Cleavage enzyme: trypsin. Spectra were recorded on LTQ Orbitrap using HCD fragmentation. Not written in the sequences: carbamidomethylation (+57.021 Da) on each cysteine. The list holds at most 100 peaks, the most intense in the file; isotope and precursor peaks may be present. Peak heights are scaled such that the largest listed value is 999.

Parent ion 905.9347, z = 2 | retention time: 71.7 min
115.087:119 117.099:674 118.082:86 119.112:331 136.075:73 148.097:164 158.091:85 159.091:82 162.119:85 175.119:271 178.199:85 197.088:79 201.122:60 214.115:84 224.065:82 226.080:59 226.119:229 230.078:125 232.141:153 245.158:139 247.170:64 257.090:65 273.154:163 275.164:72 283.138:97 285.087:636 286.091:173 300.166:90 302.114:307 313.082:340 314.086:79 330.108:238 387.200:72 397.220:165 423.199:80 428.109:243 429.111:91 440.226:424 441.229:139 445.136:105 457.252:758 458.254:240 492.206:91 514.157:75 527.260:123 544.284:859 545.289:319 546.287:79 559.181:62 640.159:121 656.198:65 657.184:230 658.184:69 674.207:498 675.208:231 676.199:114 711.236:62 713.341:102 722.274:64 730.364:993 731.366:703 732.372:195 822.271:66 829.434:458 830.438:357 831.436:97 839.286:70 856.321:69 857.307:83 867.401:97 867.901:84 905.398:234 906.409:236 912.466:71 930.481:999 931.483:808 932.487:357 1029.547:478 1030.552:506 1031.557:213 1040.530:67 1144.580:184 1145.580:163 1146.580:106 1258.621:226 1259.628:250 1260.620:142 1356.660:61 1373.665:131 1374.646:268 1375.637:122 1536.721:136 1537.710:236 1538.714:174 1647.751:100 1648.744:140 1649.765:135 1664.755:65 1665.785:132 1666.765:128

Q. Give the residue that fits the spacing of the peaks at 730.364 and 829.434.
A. The gap is 99.070, which matches valine (V), residue mass 99.068.

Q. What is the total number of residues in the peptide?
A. Number of residues: 15.

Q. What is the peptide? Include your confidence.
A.
* [Dimethyl:2H(4)]-NQYDNDVTVWSPQGR (very likely)

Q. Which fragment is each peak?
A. 119.112 (a(1)+) | 136.075 (immonium Y) | 158.091 (y(1)-NH3+) | 159.091 (immonium W) | 175.119 (y(1)+) | 201.122 (internal VT) | 226.119 (internal PQ) | 230.078 (internal DN) | 232.141 (y(2)+) | 247.170 (a(2)+) | 275.164 (b(2)+) | 283.138 (internal PQG) | 387.200 (internal TVW) | 440.226 (y(4)-NH3+) | 441.229 (y(4)-NH3+ 13C) | 457.252 (y(4)+) | 458.254 (y(4)+ 13C) | 527.260 (y(5)-NH3+) | 544.284 (y(5)+) | 545.289 (y(5)+ 13C) | 546.287 (y(5)+ 13C2) | 713.341 (y(6)-NH3+) | 730.364 (y(6)+) | 731.366 (y(6)+ 13C) | 732.372 (y(6)+ 13C2) | 829.434 (y(7)+) | 830.438 (y(7)+ 13C) | 831.436 (y(7)+ 13C2) | 912.466 (y(8)-H2O+) | 930.481 (y(8)+) | 931.483 (y(8)+ 13C) | 932.487 (y(8)+ 13C2) | 1029.547 (y(9)+) | 1030.552 (y(9)+ 13C) | 1031.557 (y(9)+ 13C2) | 1144.580 (y(10)+) | 1145.580 (y(10)+ 13C) | 1146.580 (y(10)+ 13C2) | 1258.621 (y(11)+) | 1259.628 (y(11)+ 13C) | 1260.620 (y(11)+ 13C2) | 1536.721 (y(13)+) | 1647.751 (y(14)-NH3+) | 1648.744 (y(14)-NH3+ 13C) | 1664.755 (y(14)+)

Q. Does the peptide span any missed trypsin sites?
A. Zero.